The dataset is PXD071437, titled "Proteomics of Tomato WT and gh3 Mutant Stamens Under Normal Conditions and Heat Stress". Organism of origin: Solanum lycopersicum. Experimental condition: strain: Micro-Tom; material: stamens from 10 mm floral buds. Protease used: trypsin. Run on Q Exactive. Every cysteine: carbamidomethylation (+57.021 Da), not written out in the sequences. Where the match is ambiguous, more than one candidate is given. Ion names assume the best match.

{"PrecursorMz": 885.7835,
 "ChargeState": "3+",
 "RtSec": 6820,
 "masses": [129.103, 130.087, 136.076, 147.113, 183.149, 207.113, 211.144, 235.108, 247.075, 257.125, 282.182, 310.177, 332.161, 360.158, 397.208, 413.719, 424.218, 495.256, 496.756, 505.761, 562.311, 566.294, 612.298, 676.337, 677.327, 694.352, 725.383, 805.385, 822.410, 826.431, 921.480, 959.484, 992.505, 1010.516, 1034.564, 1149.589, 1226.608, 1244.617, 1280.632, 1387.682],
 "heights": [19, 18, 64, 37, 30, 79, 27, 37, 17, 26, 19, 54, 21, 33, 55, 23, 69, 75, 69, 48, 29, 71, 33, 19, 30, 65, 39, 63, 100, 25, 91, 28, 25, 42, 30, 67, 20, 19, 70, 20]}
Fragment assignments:
147.11 → y1 +K
310.18 → y2 +Y
424.22 → y3 +N
495.26 → y4 +A
566.29 → y5 +A
694.35 → y6 +Q
822.41 → y7 +Q
921.48 → y8 +V
1034.56 → y9 +L
1149.59 → y10 +D
1280.63 → y11 +M
235.11 → b2 +AY
332.16 → b3 +P
959.48 → b9
129.10 → y1-H2O
130.09 → y1-NH3
677.33 → y6-NH3
805.39 → y7-NH3
1244.62 → b12-H2O
207.11 → a2
183.15 → internal PL-CO
211.14 → internal PL
247.08 → internal MD
257.13 → internal QQ
282.18 → internal PLA
360.16 → internal IMD
397.21 → internal PLAD
612.30 → internal PLADSQ
136.08 → Imm-Y
Peptide: AYPLADSQLTTTIMDLVQQAANYK
Match probability: 0.70
Other candidates: AYPLADSQLTTTLMDLVQQAANYK (0.30)
Neutral mass: 2654.329 Da